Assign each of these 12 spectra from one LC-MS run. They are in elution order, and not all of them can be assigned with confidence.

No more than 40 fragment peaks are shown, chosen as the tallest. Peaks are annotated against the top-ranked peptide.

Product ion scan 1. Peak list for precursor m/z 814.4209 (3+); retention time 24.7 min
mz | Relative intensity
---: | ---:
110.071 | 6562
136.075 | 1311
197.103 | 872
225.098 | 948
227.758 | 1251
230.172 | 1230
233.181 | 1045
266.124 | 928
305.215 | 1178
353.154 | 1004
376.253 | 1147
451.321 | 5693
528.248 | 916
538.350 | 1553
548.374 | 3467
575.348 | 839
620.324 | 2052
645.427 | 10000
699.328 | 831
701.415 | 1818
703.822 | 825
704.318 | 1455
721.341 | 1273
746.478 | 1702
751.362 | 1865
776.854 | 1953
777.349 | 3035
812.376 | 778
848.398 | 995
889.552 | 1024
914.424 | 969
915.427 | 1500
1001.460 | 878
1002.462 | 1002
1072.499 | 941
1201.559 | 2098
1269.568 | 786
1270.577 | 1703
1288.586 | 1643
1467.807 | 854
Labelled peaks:
y1 +K(tmtpro) 451.32
y2 +P 548.37
y3 +P 645.43
y4 +T 746.48
b1 +(tmtpro)-A 376.25
b3 +ED 620.32
b4 +M 751.36
b5 +Y 914.42
b6 +S 1001.46
b7 +A 1072.50
b11 2+ 776.85
b12 2+ +A 812.38
b9-H2O 1269.57
b10-H2O 2+ 703.82
b10-NH3 2+ 704.32
internal-SH-CO 197.10
internal-SH 225.10
internal-HQ 266.12
immonium H 110.07
immonium Y 136.08
intact tag 305.22
b11 2+ isotope 777.35
b5 isotope 915.43
b6 isotope 1002.46
b9-H2O isotope 1270.58
Putative IDs: {"(tmtpro)-AEDMYSAQSHQAATPPK(tmtpro) at M+1": "99%"}
Cleavages seen: 12 of 16; Neutral mass: 2440.241 Da (M+1 peak); Order taken from the database: E2-D3, Q8-Q11

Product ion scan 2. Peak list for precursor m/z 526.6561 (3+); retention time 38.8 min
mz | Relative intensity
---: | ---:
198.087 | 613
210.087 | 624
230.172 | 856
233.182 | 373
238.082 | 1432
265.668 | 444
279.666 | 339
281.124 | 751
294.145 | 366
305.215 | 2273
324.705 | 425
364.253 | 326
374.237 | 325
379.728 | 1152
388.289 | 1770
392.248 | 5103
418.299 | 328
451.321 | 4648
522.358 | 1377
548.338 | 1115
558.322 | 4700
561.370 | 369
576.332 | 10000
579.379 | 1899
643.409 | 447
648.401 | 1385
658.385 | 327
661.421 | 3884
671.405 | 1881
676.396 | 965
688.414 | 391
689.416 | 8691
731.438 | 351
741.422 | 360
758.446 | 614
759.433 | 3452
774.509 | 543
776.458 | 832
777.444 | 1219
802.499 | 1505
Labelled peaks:
y1 +K(tmtpro) 451.32
y2 +A 522.36
y3 +G 579.38
y4 +S(-h2o) 648.40
y4 2+ 324.71
y5 +Q 776.46
b1 +(tmtpro)-S 392.25
b3 +PS 576.33
b4 +L 689.42
b5 +L 802.50
y3-H2O 561.37
y5-H2O 758.45
y5-NH3 759.43
y5-H2O 2+ 379.73
b3-H2O 558.32
b4-H2O 671.41
a1 364.25
a3 548.34
a4 661.42
a5 774.51
internal-QS(-h2o) 198.09
intact tag 305.22
Putative IDs: {"(tmtpro)-SPSLLQS(-h2o)GAK(tmtpro)": "90%"}
Cleavages seen: 8 of 9; Neutral mass: 1576.946 Da; Order taken from the database: P2-S3

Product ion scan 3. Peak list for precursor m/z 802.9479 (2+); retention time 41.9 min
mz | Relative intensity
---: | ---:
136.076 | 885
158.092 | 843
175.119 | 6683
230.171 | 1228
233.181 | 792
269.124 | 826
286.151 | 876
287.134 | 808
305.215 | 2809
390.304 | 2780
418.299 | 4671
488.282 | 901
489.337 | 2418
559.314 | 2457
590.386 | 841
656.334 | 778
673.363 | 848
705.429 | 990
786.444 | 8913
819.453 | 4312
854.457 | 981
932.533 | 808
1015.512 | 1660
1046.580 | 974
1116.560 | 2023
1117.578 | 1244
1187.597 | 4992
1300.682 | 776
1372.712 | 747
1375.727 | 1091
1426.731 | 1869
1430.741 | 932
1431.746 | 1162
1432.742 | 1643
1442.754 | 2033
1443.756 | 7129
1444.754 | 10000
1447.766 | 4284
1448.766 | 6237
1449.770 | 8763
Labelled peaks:
y1 +R 175.12
y4 +AIE 488.28
y5 +A 559.31
y6 +N 673.36
y7 +I 786.44
y10 +GGD 1015.51
y11 +T 1116.56
y12 +A 1187.60
b1 +(tmtpro)-I 418.30
b2 +A 489.34
b3 +T 590.39
b6 +GGD 819.45
b7 +I 932.53
b8 +N 1046.58
y1-NH3 158.09
y2-H2O 286.15
y2-NH3 287.13
y6-NH3 656.33
a1 390.30
intact tag 305.22
Putative IDs: {"(tmtpro)-IATGGDINAAIER": "99%"}
Cleavages seen: 8 of 12; Neutral mass: 1603.881 Da; Order taken from the database: G4-D6, A10-E12

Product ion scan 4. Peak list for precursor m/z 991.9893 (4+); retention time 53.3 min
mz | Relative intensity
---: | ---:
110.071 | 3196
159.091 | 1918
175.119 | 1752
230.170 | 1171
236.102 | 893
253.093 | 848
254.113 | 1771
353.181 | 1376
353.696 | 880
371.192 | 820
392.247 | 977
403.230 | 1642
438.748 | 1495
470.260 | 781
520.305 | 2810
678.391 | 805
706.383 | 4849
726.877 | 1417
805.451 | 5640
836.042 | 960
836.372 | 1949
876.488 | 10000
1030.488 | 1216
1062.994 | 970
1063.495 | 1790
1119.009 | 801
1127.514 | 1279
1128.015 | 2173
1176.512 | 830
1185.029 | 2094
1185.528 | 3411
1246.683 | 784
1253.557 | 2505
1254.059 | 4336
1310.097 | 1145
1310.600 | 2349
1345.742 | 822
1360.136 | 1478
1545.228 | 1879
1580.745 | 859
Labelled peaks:
y1 +R 175.12
y9 2+ 726.88
y15 2+ 1063.50
y16 2+ +E 1128.02
y17 2+ +D 1185.53
y18 2+ +H 1254.06
y18 3+ 836.37
y19 2+ +L 1310.60
y20 2+ +V 1360.14
y24 2+ 1545.23
y24 3+ 1030.49
y25 2+ +A 1580.75
b1 +(tmtpro)-S 392.25
b2 +Q 520.31
b3 +W 706.38
b4 +V 805.45
b5 +A 876.49
b9 1246.68
b10 +V 1345.74
y16-H2O 2+ 1119.01
y17-H2O 2+ 1176.51
a3 678.39
internal-HD 253.09
internal-PSSV 371.19
internal-PSSVV 470.26
immonium H 110.07
immonium W 159.09
Putative IDs: {"(tmtpro)-SQWVAPSSVVLHDEGQN(deam)EEDVEK(tmtpro)EEETER": "60%", "(tmtpro)-SQWVAPSSVVLHDEGQ(deam)NEEDVEK(tmtpro)EEETER": "15%"}
Same sequence; the site is what is uncertain.
Neutral mass: 3963.928 Da

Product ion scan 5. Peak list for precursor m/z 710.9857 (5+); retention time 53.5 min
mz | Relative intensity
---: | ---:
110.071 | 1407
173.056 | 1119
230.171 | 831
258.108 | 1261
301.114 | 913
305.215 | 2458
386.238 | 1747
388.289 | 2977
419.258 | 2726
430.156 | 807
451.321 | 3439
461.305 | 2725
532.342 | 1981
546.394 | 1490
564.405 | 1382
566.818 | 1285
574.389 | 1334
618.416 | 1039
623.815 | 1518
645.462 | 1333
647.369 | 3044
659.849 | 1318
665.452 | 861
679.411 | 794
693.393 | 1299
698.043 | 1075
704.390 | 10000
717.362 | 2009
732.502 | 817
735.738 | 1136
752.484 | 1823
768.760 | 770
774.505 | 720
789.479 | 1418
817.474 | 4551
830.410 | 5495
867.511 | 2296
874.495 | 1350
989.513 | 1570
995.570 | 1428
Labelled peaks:
y1 +K(tmtpro) 451.32
y2 +L 564.41
y3 +T 665.45
y4 +S 752.48
y5 +D 867.51
y6 +Q 995.57
y7 2+ +H 566.82
y9 2+ +GE 659.85
y10 2+ +N(deam) 717.36
y12 2+ +PE 830.41
y13 3+ +K(tmtpro) 698.04
y14 3+ +I 735.74
y15 3+ +V 768.76
b1 +(tmtpro)-N 419.26
b2 +I 532.34
b3 +D 647.37
b4 +G 704.39
b5 +I 817.47
b6 +G 874.50
y2-H2O 546.39
a5 789.48
internal-DG 173.06
internal-QE 258.11
internal-GDQ 301.11
internal-GDQE 430.16
internal-VIK(tmtpro) 645.46
internal-EVIK(tmtpro) 774.51
immonium H 110.07
intact tag 305.22
Putative IDs: {"(tmtpro)-NIDGIGDQEVIK(tmtpro)PEN(deam)GEHQDSTLK(tmtpro) at M+1": "90%"}
Cleavages seen: 19 of 23; Neutral mass: 3549.892 Da (M+1 peak); Order taken from the database: D7-E9, P13-E14, G16-E17

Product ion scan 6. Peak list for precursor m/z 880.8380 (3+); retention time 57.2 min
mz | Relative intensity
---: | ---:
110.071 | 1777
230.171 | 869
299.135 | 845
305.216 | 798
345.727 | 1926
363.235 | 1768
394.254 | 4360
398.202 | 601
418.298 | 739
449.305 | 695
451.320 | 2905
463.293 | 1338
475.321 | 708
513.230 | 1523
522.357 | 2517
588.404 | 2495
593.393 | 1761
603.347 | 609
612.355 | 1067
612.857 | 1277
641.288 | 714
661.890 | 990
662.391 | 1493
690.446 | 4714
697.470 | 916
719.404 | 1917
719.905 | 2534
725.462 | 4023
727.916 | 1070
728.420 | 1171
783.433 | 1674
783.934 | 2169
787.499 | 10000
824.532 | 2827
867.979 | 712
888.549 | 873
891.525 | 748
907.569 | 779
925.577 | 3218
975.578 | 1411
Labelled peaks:
y1 +K(tmtpro) 451.32
y2 +A 522.36
y3 +A 593.39
y4 +P 690.45
y4 2+ 345.73
y5 +P 787.50
y5 2+ 394.25
y6 +T 888.55
y7 +S 975.58
b1 +(tmtpro)-L 418.30
b2 +G 475.32
b3 +L 588.40
b4 +H 725.46
b4 2+ 363.24
b5 +V 824.53
b6 +T 925.58
b6 2+ 463.29
b9 2+ +PSN 612.36
b10 2+ +V 661.89
b11 2+ +D 719.40
b12 2+ +Q 783.43
b6-H2O 907.57
b9-H2O 2+ 603.35
a4 697.47
internal-PSN 299.14
internal-PSNV 398.20
internal-PSNVD 513.23
internal-PSNVDQ 641.29
immonium H 110.07
intact tag 305.22
b9 2+ isotope 612.86
b10 2+ isotope 662.39
b11 2+ isotope 719.91
b12 2+ isotope 783.93
Putative IDs: {"(tmtpro)-LGLHVTPSNVDQVSTPPAAK(tmtpro) at M+1": "98%"}
Cleavages seen: 17 of 19; Neutral mass: 2639.492 Da (M+1 peak); Order taken from the database: P7-N9

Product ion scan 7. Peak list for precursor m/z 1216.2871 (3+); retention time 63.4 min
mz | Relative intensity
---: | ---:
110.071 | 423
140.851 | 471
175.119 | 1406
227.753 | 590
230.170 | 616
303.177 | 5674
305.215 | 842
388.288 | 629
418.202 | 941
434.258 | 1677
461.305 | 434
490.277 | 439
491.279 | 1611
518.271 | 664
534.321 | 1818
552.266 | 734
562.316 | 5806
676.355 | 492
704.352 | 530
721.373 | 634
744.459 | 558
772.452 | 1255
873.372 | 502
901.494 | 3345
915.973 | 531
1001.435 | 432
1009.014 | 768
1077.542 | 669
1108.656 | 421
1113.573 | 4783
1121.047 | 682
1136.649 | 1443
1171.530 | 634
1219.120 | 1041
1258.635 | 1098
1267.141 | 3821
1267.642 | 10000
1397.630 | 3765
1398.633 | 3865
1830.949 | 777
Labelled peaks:
y1 +R 175.12
y3 +GA 303.18
y4 +D 418.20
y7 +YYE 873.37
y8 +Q 1001.44
y10 +AV 1171.53
y12 +PE 1397.63
y19 2+ 1267.14
b1 +(tmtpro)-E 434.26
b2 +G 491.28
b3 +A 562.32
b5 +PI 772.45
b6 +E 901.49
b8 +PD 1113.57
y19-NH3 2+ 1258.64
a3 534.32
a5 744.46
internal-PPVSH 518.27
internal-PIEPD 552.27
internal-PPVSHW 704.35
immonium H 110.07
intact tag 305.22
y19 2+ isotope 1267.64
y12 isotope 1398.63
Putative IDs: {"(tmtpro)-EGAPIEPDPPVSHWK(tmtpro)PEAVQYYEDGAR at M+1": "99%"}
Cleavages seen: 13 of 26; Neutral mass: 3645.839 Da (M+1 peak); Order taken from the database: P4-I5, P7-D8, P9-K15, P16-E17, A18-V19, Y21-E23, G25-A26

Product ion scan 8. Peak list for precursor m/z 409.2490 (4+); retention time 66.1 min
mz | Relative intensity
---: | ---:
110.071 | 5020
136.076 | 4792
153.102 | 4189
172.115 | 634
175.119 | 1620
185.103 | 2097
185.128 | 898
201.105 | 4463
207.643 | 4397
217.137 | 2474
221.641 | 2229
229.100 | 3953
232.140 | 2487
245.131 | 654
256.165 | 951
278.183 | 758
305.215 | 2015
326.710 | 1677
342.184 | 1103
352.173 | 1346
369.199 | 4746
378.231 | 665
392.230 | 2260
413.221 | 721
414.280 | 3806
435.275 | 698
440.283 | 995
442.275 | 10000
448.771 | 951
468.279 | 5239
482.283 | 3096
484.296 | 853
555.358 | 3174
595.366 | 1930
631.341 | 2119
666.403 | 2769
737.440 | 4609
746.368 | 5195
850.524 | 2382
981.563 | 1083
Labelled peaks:
y1 +R 175.12
y2 +G 232.14
y3 +H 369.20
y3 2+ 185.10
y4 +L 482.28
y5 +L 595.37
y6 +A 666.40
y7 +A 737.44
y8 +I 850.52
y9 +M 981.56
b1 +(tmtpro)-H 442.28
b1 2+ 221.64
b2 +L 555.36
b2 2+ 278.18
b3 2+ +P 326.71
b4 2+ +M 392.23
b5 2+ +I 448.77
b6 2+ +A 484.30
y3-NH3 352.17
a1 414.28
internal-IA 185.13
internal-PM-CO 201.11
internal-MI-CO 217.14
internal-PM 229.10
internal-MI 245.13
internal-IAA 256.17
internal-LPM 342.18
internal-PMIA 413.22
internal-ALLH 435.28
immonium H 110.07
intact tag 305.22
Putative IDs: {"(tmtpro)-HLPMIAALLHGR at M+1": "99%"}
Cleavages seen: 11 of 11; Neutral mass: 1632.967 Da (M+1 peak); Order taken from the database: none

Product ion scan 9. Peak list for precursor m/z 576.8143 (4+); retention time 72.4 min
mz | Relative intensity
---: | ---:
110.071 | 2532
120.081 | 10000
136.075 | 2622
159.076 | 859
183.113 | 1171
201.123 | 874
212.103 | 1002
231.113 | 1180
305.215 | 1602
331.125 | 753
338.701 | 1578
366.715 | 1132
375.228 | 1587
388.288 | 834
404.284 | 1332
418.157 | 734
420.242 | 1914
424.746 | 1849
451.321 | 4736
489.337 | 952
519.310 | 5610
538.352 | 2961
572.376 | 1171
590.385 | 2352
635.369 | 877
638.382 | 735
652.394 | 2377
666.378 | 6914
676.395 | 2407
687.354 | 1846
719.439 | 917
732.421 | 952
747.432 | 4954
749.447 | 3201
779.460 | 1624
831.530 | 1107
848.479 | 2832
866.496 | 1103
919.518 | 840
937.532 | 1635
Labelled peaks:
y1 +K(tmtpro) 451.32
y2 +S 538.35
y3 +N 652.39
y4 +P 749.45
y4 2+ 375.23
b1 +(tmtpro)-D 420.24
b2 +V 519.31
b3 +F 666.38
b4 +L 779.46
b5 +S 866.50
b6 +A 937.53
y3-NH3 635.37
y4-NH3 732.42
y4-NH3 2+ 366.72
b5-H2O 848.48
b6-H2O 919.52
a3 638.38
internal-SA 159.08
internal-LS-H2O 183.11
internal-LS 201.12
internal-PN 212.10
internal-SGAD 331.13
immonium F 120.08
intact tag 305.22
Putative IDs: {"(tmtpro)-DVFLSAISSGADSPNSK(tmtpro) at M+1": "99%"}
Cleavages seen: 10 of 16; Neutral mass: 2303.228 Da (M+1 peak); Order taken from the database: I7-S13

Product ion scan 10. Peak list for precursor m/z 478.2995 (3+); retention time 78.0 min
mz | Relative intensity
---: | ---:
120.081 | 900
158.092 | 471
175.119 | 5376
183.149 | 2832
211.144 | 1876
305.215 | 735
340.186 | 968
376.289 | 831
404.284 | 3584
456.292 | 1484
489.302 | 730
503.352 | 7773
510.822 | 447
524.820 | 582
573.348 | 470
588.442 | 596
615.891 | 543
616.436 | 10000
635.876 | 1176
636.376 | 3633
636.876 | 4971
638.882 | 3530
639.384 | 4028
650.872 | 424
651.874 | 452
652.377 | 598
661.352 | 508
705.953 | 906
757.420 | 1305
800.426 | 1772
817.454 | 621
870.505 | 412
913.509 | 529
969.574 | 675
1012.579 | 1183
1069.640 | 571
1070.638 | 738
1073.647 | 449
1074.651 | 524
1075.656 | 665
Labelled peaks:
y1 +R 175.12
y4 +API 456.29
y7 +PIE(na) 817.45
b1 +(tmtpro)-V 404.28
b2 +V 503.35
b3 +L 616.44
y1-NH3 158.09
y7-NH3 800.43
y8-NH3 913.51
y9-NH3 1012.58
a1 376.29
a3 588.44
internal-LP-CO 183.15
internal-LP 211.14
intact tag 305.22
Putative IDs: {"(tmtpro)-VVLPIEAPIR with a sodium ion in place of a proton (+21.982 Da) (unlocalised)": "90%"}
Neutral mass: 1431.877 Da

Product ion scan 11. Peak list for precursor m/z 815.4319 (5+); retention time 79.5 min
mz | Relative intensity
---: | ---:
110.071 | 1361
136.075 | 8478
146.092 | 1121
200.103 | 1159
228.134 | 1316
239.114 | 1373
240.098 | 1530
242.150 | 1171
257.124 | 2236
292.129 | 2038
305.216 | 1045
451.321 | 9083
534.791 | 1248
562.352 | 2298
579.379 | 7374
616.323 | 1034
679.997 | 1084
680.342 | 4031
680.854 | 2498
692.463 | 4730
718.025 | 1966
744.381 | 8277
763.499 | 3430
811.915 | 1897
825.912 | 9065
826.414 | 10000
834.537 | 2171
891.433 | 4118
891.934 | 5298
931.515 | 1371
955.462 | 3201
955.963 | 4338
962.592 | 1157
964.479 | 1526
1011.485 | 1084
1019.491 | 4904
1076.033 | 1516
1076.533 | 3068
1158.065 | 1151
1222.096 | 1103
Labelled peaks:
y1 +K(tmtpro) 451.32
y2 +Q 579.38
y3 +L 692.46
y4 +A 763.50
y5 +A 834.54
y6 +Q 962.59
b5 931.52
b6 2+ +H 534.79
b7 2+ +Y 616.32
b9 2+ +QQ 744.38
b10 2+ +Y 825.91
b11 2+ +M 891.43
b12 2+ +Q 955.46
b13 2+ +Q 1019.49
b14 2+ +L 1076.03
y2-NH3 562.35
internal-AQ 200.10
internal-QV 228.13
internal-LQ 242.15
internal-QQ 257.12
internal-YQ 292.13
immonium H 110.07
immonium Y 136.08
intact tag 305.22
b10 2+ isotope 826.41
b11 2+ isotope 891.93
b12 2+ isotope 955.96
b14 2+ isotope 1076.53
Putative IDs: {"(tmtpro)-QLQEQHYQQYMQQLYQVQLAQQQAALQK(tmtpro) at M+2": "30%", "(tmtpro)-QLQEQHYQQYMQQLYQ(deam)VQLAQQQAALQK(tmtpro) at M+1": "25%", "(tmtpro)-QLQEQHYQQYMQQLYQVQ(deam)LAQQQAALQK(tmtpro) at M+1": "15%", "(tmtpro)-QLQEQHYQQYMQQLYQVQLAQQ(deam)QAALQK(tmtpro) at M+1": "15%"}
Deamidation and a 13C precursor both add about 1 Da.
Neutral mass: 4072.123 Da (M+2 peak)

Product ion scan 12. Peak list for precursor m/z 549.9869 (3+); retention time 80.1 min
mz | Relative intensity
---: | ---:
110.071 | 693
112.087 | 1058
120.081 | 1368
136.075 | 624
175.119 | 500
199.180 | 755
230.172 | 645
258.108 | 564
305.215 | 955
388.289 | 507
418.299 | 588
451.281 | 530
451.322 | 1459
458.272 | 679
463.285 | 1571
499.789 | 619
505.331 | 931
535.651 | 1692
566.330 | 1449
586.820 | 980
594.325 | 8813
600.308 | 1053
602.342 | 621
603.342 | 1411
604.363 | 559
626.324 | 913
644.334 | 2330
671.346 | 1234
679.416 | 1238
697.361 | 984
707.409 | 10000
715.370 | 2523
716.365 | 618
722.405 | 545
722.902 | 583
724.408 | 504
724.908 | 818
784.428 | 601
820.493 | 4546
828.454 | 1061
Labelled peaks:
y1 +R 175.12
y4 +IT(-h2o)S 458.27
y6 +GE 644.33
y7 +A 715.37
y8 +L 828.45
b2 +(tmtpro)-TG 463.29
b3 +M 594.33
b4 +I 707.41
b5 +L 820.49
y6-H2O 626.32
y7-H2O 697.36
a3 566.33
a4 679.42
internal-AGE 258.11
immonium R-NH3 112.09
intact tag 305.22
Putative IDs: {"(tmtpro)-TGMILLAGEIT(-h2o)SR": "55%", "(tmtpro)-TGMILLAGEITS(-h2o)R": "30%"}
Same sequence; the site is what is uncertain.
Neutral mass: 1646.939 Da

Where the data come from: Origin (species): Homo sapiens. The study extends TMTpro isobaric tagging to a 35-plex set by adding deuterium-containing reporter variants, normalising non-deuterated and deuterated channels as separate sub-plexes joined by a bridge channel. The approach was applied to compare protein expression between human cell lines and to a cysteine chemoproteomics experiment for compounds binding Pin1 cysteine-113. Sample details: material: cells. Protease: trypsin. Fragmentation type: HCD.